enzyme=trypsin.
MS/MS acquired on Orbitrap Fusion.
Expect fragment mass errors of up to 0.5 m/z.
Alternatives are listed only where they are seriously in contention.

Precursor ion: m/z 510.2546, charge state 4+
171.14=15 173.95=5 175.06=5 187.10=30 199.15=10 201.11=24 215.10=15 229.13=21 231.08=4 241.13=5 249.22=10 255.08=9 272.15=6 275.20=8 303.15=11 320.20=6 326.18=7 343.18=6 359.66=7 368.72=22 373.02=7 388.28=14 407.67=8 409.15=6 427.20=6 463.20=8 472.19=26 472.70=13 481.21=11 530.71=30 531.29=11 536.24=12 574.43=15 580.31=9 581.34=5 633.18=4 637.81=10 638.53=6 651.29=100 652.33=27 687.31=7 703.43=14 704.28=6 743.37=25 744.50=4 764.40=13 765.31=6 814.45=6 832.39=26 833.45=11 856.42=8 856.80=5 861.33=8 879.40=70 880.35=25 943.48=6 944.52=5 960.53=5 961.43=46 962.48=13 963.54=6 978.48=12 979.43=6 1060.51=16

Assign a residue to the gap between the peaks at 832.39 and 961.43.
That is a gap of 129.04, so it matches glutamate (E) (residue mass 129.04).

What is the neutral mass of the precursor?
Computed: 2036.989 Da. Method: (m/z − 1.00728) × 4.

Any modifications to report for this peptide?
No modifications to list.

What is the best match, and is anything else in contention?
YRSEDLDVVEEEADLKK - high

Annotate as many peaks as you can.
275.20 -> y(2), 303.15 -> b(2)-NH3, 320.20 -> b(2), 326.18 -> b(5)++, 388.28 -> y(3), 530.71 -> y(9)++, 536.24 -> b(4), 574.43 -> y(5), 580.31 -> y(10)++, 633.18 -> b(5)-H2O, 637.81 -> y(11)++, 651.29 -> b(5), 652.33 -> b(5) 13C, 703.43 -> y(6), 704.28 -> y(6) 13C, 764.40 -> b(6), 765.31 -> b(6) 13C, 814.45 -> y(7)-H2O, 832.39 -> y(7), 833.45 -> y(7) 13C, 861.33 -> b(7)-H2O, 879.40 -> b(7), 880.35 -> b(7) 13C, 943.48 -> y(8)-H2O, 944.52 -> y(8)-H2O 13C, 960.53 -> b(8)-H2O, 961.43 -> y(8), 962.48 -> y(8) 13C, 978.48 -> b(8), 979.43 -> b(8) 13C, 1060.51 -> y(9) or b(9)-NH3

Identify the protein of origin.
DEAD-box ATP-dependent RNA helicase 42 (RH42, Q8H0U8), residues 8 to 24; it is shared, with other genes numbering 2.